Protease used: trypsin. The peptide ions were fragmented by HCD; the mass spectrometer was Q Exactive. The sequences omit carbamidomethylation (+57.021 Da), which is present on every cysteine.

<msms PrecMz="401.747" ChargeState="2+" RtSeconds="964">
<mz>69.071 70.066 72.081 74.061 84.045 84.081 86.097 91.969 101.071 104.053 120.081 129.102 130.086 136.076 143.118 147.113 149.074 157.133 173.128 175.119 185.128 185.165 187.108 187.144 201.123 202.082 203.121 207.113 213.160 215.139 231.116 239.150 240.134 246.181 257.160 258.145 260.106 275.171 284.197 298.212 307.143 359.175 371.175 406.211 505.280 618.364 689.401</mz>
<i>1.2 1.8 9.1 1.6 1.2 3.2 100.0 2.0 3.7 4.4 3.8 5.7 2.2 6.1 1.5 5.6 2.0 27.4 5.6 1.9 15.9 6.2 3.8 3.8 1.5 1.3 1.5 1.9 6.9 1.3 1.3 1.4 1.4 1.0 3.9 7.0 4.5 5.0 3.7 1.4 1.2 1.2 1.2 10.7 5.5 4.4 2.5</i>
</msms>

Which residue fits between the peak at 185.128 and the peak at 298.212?
The gap amounts to 113.084; the matching residue is leucine or isoleucine (L/I) at residue mass 113.084.

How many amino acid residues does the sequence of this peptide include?
Residues: 7.

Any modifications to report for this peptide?
No, none to report.

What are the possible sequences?
LAIVMQK, 99%

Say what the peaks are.
y1 = 147.113, y2 = 275.171, y3 = 406.211, y4 = 505.280, y5 = 618.364, y6 = 689.401, b2 = 185.128, b3 = 298.212, y1-18 = 129.102, y1-17 = 130.086, y2-18 = 257.160, y2-17 = 258.145, a2 = 157.133, int. IV-28 = 185.165, int. VM-28 = 203.121, int. IV = 213.160, int. VM = 231.116, int. MQ = 260.106, int. AIV = 284.197, int. VMQ = 359.175, imm V = 72.081, imm Q-17 = 84.045, imm K-17 = 84.081, imm L/I = 86.097, imm Q = 101.071, imm M = 104.053

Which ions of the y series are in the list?
y1, y2, y3, y4, y5 and y6.